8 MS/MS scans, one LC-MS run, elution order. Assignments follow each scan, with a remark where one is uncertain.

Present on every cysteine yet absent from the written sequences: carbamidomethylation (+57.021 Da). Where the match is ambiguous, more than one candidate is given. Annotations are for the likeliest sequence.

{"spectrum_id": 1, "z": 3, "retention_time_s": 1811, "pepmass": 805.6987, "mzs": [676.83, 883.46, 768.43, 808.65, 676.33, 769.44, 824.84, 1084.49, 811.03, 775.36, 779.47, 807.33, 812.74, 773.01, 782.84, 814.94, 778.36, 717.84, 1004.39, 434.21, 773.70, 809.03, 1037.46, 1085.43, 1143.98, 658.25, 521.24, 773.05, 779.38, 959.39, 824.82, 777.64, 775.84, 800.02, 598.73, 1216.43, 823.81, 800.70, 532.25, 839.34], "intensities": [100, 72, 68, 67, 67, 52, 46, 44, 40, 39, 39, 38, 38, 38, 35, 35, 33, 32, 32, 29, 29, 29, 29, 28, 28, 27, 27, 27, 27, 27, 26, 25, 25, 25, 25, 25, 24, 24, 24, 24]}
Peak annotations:
y13^2+ M+1 676.83
y9 883.46
y8 768.43
y13^2+ 676.33
b14-H3PO4^2+ 775.36
b13-H3PO4^2+ 717.84
precursor-H3PO4^3+ 773.05
precursor-NH3^3+ 800.02
Ranking:
* TGRLS[Phospho]QDPEPDQQDPTLGGPAR (0.40)
* T[Phospho]GRLSQDPEPDQQDPTLGGPAR (0.20)

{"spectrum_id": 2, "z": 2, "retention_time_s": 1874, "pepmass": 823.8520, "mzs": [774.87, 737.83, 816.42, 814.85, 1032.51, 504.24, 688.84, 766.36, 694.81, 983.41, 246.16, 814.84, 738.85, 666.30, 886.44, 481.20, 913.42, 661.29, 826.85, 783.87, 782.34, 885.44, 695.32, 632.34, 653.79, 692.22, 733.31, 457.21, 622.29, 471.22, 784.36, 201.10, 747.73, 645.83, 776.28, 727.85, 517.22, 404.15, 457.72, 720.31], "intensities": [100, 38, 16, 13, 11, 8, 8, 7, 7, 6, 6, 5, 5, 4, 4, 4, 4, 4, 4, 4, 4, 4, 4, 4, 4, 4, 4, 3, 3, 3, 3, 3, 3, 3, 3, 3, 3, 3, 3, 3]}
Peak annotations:
precursor-H3PO4^2+ 774.87
y13^2+ 737.83
y7 816.42
precursor-H2O^2+ 814.85
y9-H3PO4 1032.51
y4 504.24
y13-H3PO4^2+ 688.84
y8 983.41
y2 246.16
y8-H3PO4 885.44
y5 632.34
b8-H3PO4 733.31
y10^2+ 622.29
b6 517.22
Ranking:
* GDSGSLFS[Phospho]PSKEEAR (0.99)
Mods: phosphorylation on S8
Calculated mass: 1645.6985 Da
Error: -5.5 ppm
Explained intensity: 68%
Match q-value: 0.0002
Stretches of unproven order: G1-D2, S3-S5, P9-S10, A14-R15

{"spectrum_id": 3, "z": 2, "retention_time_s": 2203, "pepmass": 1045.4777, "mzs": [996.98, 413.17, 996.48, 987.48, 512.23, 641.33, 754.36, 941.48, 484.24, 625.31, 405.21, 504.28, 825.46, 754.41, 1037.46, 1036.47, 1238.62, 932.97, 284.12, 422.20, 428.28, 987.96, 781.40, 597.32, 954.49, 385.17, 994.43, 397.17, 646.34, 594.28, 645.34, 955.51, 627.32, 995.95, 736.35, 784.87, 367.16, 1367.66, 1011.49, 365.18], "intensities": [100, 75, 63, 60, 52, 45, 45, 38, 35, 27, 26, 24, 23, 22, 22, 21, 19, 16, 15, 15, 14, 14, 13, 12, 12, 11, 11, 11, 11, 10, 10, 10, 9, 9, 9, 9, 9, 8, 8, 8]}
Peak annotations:
precursor-H3PO4^2+ M+1 996.98
b4 413.17
precursor-H3PO4^2+ 996.48
b5 512.23
y5 641.33
b7 754.36
a5 484.24
b6 625.31
y3 405.21
y4 504.28
y7 825.46
y6 754.41
precursor-H2O^2+ 1036.47
y11-H3PO4 1238.62
b3 284.12
y17-H2O^2+ 987.96
a6 597.32
y8 954.49
a4 385.17
b7-H2O 736.35
y12-H3PO4 1367.66
Ranking:
* PGEEVLESS[Phospho]QEALHVTER (0.80)
* PGEEVLES[Phospho]SQEALHVTER (0.20)

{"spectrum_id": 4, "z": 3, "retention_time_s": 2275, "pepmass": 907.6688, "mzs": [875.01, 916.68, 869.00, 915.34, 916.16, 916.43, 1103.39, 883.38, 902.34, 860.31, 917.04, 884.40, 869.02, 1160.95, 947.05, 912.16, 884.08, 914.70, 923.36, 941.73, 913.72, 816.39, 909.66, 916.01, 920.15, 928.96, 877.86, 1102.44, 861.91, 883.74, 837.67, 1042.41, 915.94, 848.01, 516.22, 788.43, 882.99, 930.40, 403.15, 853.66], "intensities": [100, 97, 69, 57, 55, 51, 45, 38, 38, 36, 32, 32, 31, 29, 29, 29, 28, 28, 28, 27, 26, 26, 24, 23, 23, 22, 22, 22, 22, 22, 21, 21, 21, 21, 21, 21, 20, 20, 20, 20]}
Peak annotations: nothing assigned
Ranking: no reliable match

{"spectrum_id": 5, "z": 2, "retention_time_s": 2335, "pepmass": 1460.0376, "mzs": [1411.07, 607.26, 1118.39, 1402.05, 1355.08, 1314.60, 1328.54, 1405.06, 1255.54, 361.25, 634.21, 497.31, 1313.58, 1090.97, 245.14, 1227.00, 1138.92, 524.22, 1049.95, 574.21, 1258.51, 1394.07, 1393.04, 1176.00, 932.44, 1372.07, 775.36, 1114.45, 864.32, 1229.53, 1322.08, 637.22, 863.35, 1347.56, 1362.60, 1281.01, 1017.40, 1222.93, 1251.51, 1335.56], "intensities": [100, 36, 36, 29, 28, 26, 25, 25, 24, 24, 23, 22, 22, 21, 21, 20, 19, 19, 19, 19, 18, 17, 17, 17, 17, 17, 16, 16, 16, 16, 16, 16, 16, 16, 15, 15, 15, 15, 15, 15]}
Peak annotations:
precursor-H3PO4^2+ 1411.07
b5-H3PO4 607.26
b9-H3PO4 1118.39
b21-H2O^2+ 1138.92
y12 1258.51
y10 1114.45
y7 863.35
y9 1017.40
Ranking:
* S[Phospho]RTLS[Phospho]QSS[Phospho]ESGTLSSGPPGHTMEVSC (0.20)
* S[Phospho]RTLS[Phospho]QS[Phospho]SESGTLSSGPPGHTMEVSC (0.15)
* S[Phospho]RTLS[Phospho]QSSESGTLS[Phospho]SGPPGHTMEVSC (0.05)

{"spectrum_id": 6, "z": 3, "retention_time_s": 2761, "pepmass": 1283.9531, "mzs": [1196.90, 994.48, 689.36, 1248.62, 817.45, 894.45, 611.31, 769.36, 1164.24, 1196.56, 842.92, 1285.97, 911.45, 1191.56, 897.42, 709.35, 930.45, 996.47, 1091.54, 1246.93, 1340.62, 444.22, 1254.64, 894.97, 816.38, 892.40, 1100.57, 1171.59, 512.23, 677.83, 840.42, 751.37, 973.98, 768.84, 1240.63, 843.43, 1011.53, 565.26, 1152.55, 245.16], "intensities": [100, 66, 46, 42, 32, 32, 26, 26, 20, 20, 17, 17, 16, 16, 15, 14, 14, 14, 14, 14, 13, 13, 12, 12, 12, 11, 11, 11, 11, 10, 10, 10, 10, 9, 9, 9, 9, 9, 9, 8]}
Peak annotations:
y37^3+ M+1 1196.90
y6 689.36
y12 1248.62
y7 817.45
y18^2+ 894.45
y37^3+ 1196.56
y24^2+ 1191.56
b9 930.45
b13-H2O 1254.64
b11 1100.57
b12 1171.59
int(PPETS) 512.23
b8 843.43
b10-H2O 1011.53
Ranking:
* IFPPETSASVAATPPPSTAS[Phospho]APAAVNSSASADKPLSNMK isolated at M+2 (0.20)
* IFPPETSASVAATPPPS[Phospho]TASAPAAVNSSASADKPLSNMK isolated at M+2 (0.15)
* IFPPETSASVAAT[Phospho]PPPSTASAPAAVNSSASADKPLSNMK isolated at M+2 (0.10)
* IFPPETSASVAATPPPST[Phospho]ASAPAAVNSSASADKPLSNMK isolated at M+2 (0.10)

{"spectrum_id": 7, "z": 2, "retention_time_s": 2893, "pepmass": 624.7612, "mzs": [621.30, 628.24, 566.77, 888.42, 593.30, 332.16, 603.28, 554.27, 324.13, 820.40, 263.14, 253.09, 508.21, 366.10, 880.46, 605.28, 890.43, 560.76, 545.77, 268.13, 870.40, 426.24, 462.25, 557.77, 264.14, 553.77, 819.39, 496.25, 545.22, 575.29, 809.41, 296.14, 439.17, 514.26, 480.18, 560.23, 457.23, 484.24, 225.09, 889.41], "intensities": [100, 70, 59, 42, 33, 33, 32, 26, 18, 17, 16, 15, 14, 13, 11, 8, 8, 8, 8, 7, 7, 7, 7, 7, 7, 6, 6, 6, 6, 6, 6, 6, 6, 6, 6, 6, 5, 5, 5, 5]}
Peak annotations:
b6 621.30
y5 628.24
b9-H3PO4 888.42
a6 593.30
y3-H3PO4 332.16
b6-H2O 603.28
b3 324.13
y2 263.14
b2 253.09
b5 508.21
b8 819.39
a3 296.14
a2 225.09
Ranking:
* DHAPSIPTS[Phospho]PF (0.98)
Mods: phosphorylation on S9
Calculated mass: 1247.5224 Da
Error: -11.6 ppm
Explained intensity: 59%
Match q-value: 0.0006
Stretches of unproven order: D1-H2, P4-S5, P7-T8, P10-F11

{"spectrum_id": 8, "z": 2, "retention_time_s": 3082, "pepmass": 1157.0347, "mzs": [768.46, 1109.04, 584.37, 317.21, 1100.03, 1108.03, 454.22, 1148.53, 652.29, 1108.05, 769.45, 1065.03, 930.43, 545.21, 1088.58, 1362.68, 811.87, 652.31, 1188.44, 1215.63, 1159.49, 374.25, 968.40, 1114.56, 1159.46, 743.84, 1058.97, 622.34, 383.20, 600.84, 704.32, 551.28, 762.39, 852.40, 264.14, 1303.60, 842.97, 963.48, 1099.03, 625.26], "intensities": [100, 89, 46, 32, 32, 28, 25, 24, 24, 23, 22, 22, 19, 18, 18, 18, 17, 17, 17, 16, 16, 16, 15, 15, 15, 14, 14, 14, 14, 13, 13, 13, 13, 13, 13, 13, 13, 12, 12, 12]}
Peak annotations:
y8 768.46
y6 584.37
y3 317.21
precursor-NH3^2+ 1148.53
precursor-H3PO4^2+ 1108.05
y14 1362.68
y13 1215.63
y4 374.25
y12 1114.56
b6-H3PO4 551.28
b13-H3PO4 1303.60
Ranking:
* SPSIS[Phospho]PNTSFTSDGSPSPLGGIK (0.50)
* S[Phospho]PSISPNTSFTSDGSPSPLGGIK (0.30)

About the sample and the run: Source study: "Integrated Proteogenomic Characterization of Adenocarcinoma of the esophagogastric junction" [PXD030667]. The biological material was derived from Homo sapiens. Enzymatic digestion was performed using trypsin. Instrument used: autoflex.